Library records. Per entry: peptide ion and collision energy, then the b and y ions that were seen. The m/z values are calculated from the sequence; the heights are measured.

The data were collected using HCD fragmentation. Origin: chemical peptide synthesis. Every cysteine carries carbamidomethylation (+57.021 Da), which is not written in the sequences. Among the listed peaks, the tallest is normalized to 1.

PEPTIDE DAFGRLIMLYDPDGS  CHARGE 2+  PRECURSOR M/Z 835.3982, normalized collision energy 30
163.071(0.020) = y2;
278.098(0.040) = y3;
375.151(1.000) = y4;
452.739(0.020) = b8++;
490.178(0.310) = y5;
547.262(0.050) = b5;
653.241(0.040) = y6;
660.346(0.050) = b6;
766.325(0.020) = y7;
773.430(0.200) = b7;
897.366(0.020) = y8;
904.471(0.220) = b8;
1017.555(0.250) = b9;
1180.618(0.350) = b10;
1295.645(0.720) = b11;
1336.657(0.020) = y12

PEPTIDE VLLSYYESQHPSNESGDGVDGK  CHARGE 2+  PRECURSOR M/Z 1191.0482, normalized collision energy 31
147.113(0.050) = y1;
204.134(0.480) = y2;
213.160(0.520) = b2;
319.161(0.440) = y3;
326.244(0.100) = b3;
413.276(0.110) = b4;
418.230(0.040) = y4;
475.251(0.430) = y5;
576.339(0.060) = b5;
590.278(0.080) = y6;
647.299(0.180) = y7;
734.332(0.190) = y8;
757.329(0.040) = y15++;
821.851(0.040) = y16++;
863.374(0.060) = y9;
868.445(0.030) = b7;
903.382(0.110) = y17++;
955.477(0.030) = b8;
977.417(0.080) = y10;
984.914(0.070) = y18++;
1028.430(0.120) = y19++;
1064.449(0.120) = y11;
1083.536(0.060) = b9;
1161.502(1.000) = y12;
1220.595(0.190) = b10;
1298.561(0.200) = y13;
1513.651(0.170) = y15;
1518.722(0.030) = b13;
1642.694(0.100) = y16;
1647.765(0.030) = b14;
1805.757(0.110) = y17;
1906.845(0.070) = b17;
1968.821(0.030) = y18

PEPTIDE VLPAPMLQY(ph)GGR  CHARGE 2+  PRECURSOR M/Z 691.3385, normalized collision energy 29
175.119(0.010) = y1;
213.160(0.070) = b2;
289.162(0.010) = y3;
310.213(0.040) = b3;
381.250(0.020) = b4;
501.217(1.000) = y8++;
532.192(0.030) = y4;
536.736(0.080) = y9++;
585.262(0.800) = y10++;
641.804(0.060) = y11++;
660.250(0.040) = y5;
773.334(0.090) = y6;
904.375(0.040) = y7;
1001.427(0.450) = y8;
1072.465(0.040) = y9;
1169.517(0.260) = y10

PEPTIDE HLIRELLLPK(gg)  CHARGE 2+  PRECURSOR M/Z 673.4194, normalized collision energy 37
251.150(0.050) = b2;
261.156(0.250) = y1;
325.193(0.020) = b5++;
358.208(1.000) = y2;
381.735(0.040) = b6++;
438.277(0.050) = b7++;
471.293(0.050) = y3;
494.819(0.020) = b8++;
520.335(0.020) = b4;
649.378(0.040) = b5;
762.462(0.090) = b6;
875.546(0.320) = b7;
982.604(0.030) = y7;
988.630(0.330) = b8;
1095.688(0.050) = y8

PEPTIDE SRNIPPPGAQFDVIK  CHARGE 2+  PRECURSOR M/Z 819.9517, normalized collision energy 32
147.113(0.120) = y1;
244.140(0.020) = b2;
260.197(0.130) = y2;
358.183(0.060) = b3;
359.265(0.060) = y3;
410.227(0.010) = b8++;
445.746(0.030) = b9++;
471.267(0.350) = b4;
474.292(0.040) = y4;
509.775(0.060) = b10++;
568.320(0.110) = b5;
583.309(0.030) = b11++;
584.822(0.010) = y11++;
621.361(0.020) = y5;
640.823(0.120) = b12++;
665.373(0.040) = b6;
690.357(0.100) = b13++;
746.899(0.020) = b14++;
749.419(0.010) = y6;
819.447(0.180) = b8;
820.456(1.000) = y7;
890.484(0.090) = b9;
974.531(0.030) = y9;
1018.543(0.070) = b10;
1071.583(0.060) = y10;
1165.611(0.020) = b11;
1168.636(0.130) = y11;
1280.638(0.200) = b12;
1379.707(0.100) = b13;
1492.791(0.040) = b14

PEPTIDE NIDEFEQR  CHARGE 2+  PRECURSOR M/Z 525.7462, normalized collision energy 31
175.119(0.230) = y1;
228.134(0.250) = b2;
290.148(0.020) = y4++;
303.178(0.270) = y2;
343.161(0.130) = b3;
432.220(0.260) = y3;
472.204(0.030) = b4;
579.289(0.580) = y4;
708.331(0.830) = y5;
823.358(1.000) = y6

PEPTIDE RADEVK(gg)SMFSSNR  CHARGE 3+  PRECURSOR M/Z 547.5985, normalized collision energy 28
175.119(0.040) = y1;
289.162(0.020) = y2;
305.651(0.020) = y5++;
343.172(0.080) = b3;
371.171(0.020) = y6++;
376.194(0.110) = y3;
407.214(0.170) = b6++;
450.730(0.110) = b7++;
463.226(0.550) = y4;
472.215(0.240) = b4;
516.251(0.090) = b8++;
535.756(0.170) = y8++;
571.283(0.640) = b5;
585.290(0.020) = y9++;
589.785(0.050) = b9++;
610.294(1.000) = y5;
633.301(0.020) = b10++;
741.335(0.370) = y6;
813.421(0.120) = b6;
828.367(0.740) = y7;
900.453(0.060) = b7;
1031.494(0.020) = b8;
1070.505(0.030) = y8

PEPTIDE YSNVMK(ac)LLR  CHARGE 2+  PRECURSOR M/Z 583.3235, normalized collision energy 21
175.119(0.230) = y1;
251.103(0.230) = b2;
288.203(0.140) = y2;
351.720(0.010) = y5++;
365.146(0.210) = b3;
401.287(0.150) = y3;
458.276(0.270) = y7++;
464.214(0.330) = b4;
501.792(0.080) = y8++;
571.393(0.350) = y4;
595.254(0.090) = b5;
702.433(1.000) = y5;
765.360(0.070) = b6;
801.502(0.230) = y6;
878.444(0.060) = b7;
915.544(0.370) = y7;
991.528(0.100) = b8;
1002.576(0.160) = y8

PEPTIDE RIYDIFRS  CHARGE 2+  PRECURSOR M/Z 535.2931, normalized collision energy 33
482.772(0.250) = b7++;
522.303(0.688) = y4;
548.283(1.000) = b4;
637.330(0.062) = y5;
661.367(0.375) = b5;
800.394(0.250) = y6;
808.435(0.250) = b6;
913.478(0.188) = y7

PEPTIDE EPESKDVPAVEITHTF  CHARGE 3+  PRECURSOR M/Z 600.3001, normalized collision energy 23
166.086(0.110) = y1;
227.103(0.010) = b2;
267.134(0.080) = y2;
309.666(0.050) = y5++;
374.187(0.090) = y6++;
404.193(0.170) = y3;
423.721(0.390) = y7++;
477.232(0.030) = b9++;
505.241(0.430) = y4;
507.766(0.940) = y9++;
526.767(0.050) = b10++;
591.288(0.060) = b11++;
618.325(0.610) = y5;
678.862(0.020) = y12++;
722.378(0.060) = y13++;
747.367(1.000) = y6;
785.368(0.070) = b7;
786.899(0.050) = y14++;
817.407(0.030) = b15++;
846.436(0.330) = y7;
917.473(0.190) = y8;
953.457(0.030) = b9;
1014.525(0.090) = y9

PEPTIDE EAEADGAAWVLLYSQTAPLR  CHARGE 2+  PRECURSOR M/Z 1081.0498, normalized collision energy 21
175.119(0.090) = y1;
201.087(0.030) = b2;
288.203(0.030) = y2;
330.130(0.050) = b3;
385.256(1.000) = y3;
401.167(0.030) = b4;
456.293(0.340) = y4;
516.194(0.110) = b5;
557.341(0.240) = y5;
573.215(0.040) = b6;
644.252(0.240) = b7;
685.399(0.260) = y6;
715.289(0.420) = b8;
772.431(0.600) = y7;
901.369(0.310) = b9;
916.489(0.030) = y17++;
935.495(0.820) = y8;
981.010(0.030) = y18++;
1000.437(0.410) = b10;
1048.579(0.540) = y9;
1113.521(0.280) = b11;
1161.663(0.750) = y10;
1226.605(0.290) = b12;
1260.731(0.450) = y11;
1389.668(0.210) = b13;
1446.810(0.390) = y12;
1476.701(0.080) = b14;
1517.848(0.250) = y13;
1588.885(0.020) = y14;
1604.759(0.020) = b15;
1645.906(0.080) = y15;
1705.807(0.060) = b16;
1776.844(0.130) = b17;
1986.981(0.020) = b19

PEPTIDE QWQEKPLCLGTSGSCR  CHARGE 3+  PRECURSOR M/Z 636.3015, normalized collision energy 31
175.119(0.050) = y1;
315.145(0.090) = b2;
334.145(0.010) = y6++;
335.150(0.010) = y2;
422.182(0.050) = y3;
479.203(0.240) = y4;
566.235(0.430) = y5;
604.282(0.130) = y11++;
667.283(0.340) = y6;
668.329(0.140) = y12++;
724.304(1.000) = y7;
732.850(0.060) = y13++;
796.880(0.110) = y14++;
797.394(0.080) = b6;
837.388(0.380) = y8;
889.919(0.040) = y15++;
910.478(0.010) = b7;
997.419(0.180) = y9;
1110.503(0.040) = y10;
1207.556(0.190) = y11

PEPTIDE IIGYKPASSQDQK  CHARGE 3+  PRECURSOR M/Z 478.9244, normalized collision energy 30
147.113(0.070) = y1;
227.175(0.120) = b2;
275.171(0.110) = y2;
390.198(0.030) = y3;
430.709(0.050) = y8++;
447.260(0.010) = b4;
494.757(0.170) = y9++;
518.257(0.020) = y4;
576.288(0.010) = y10++;
604.799(0.340) = y11++;
605.289(0.270) = y5;
661.341(0.250) = y12++;
692.321(0.080) = y6;
763.358(0.050) = y7;
860.411(1.000) = y8;
988.506(0.030) = y9